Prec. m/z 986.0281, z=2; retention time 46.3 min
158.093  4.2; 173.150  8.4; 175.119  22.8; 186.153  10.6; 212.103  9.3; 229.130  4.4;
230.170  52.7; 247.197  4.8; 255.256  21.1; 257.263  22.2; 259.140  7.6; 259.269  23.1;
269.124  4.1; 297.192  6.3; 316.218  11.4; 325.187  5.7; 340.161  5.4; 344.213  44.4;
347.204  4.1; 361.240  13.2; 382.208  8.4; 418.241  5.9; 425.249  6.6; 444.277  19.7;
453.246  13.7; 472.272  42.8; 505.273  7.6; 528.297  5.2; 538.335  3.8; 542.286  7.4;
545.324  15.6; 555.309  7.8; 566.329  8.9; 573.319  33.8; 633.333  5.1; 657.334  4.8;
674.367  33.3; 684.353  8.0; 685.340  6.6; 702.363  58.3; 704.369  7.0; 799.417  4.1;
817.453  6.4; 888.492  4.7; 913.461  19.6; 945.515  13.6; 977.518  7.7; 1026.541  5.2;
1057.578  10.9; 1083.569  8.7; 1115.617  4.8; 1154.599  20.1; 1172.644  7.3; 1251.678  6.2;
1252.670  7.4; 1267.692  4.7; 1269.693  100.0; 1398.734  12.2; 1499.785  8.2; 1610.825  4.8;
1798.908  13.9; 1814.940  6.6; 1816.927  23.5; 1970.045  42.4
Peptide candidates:
  [+229.1629]-NQTEPGGLGAIAQSAATR (prob. 0.99)
Mass error: +1.6 ppm; Explained intensity: 73%; Cleavages seen: 16 of 17; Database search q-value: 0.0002; Protein: SMP domain-containing protein (KIW84_061670, A0A9D4W6B4)
Labelled peaks: 175.119 y1 | 347.204 y3 | 418.241 y4 | 505.273 y5 | 633.333 y6 | 704.369 y7 | 817.453 y8 | 888.492 y9 | 945.515 y10 | 1115.617 y12 | 1172.644 y13 | 1269.693 y14 | 1398.734 y15 | 1499.785 y16 | 344.213 b1 | 472.272 b2 | 573.319 b3 | 702.363 b4 | 799.417 b5 | 913.461 b7 | 1026.541 b8 | 1083.569 b9 | 1154.599 b10 | 1267.692 b11 | 158.093 y1-NH3 | 259.140 y2-NH3 | 1251.678 y14-H2O | 1252.670 y14-NH3 | 1610.825 y17-NH3 | 555.309 b3-H2O | 684.353 b4-H2O | 685.340 b4-NH3 | 316.218 a1 | 444.277 a2 | 545.324 a3 | 674.367 a4 | 977.518 prec-NH3++ | 212.103 int PGG | 325.187 int PGGL | 382.208 int PGGLG | 453.246 int PGGLGA | 230.170 intact tag

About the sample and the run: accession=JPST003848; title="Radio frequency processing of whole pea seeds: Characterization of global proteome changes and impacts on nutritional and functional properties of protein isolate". This one is from Lathyrus oleraceus subsp. oleraceus. Sample conditions: material: seed protein isolate. The digestion used trypsin. Data acquired on Q Exactive.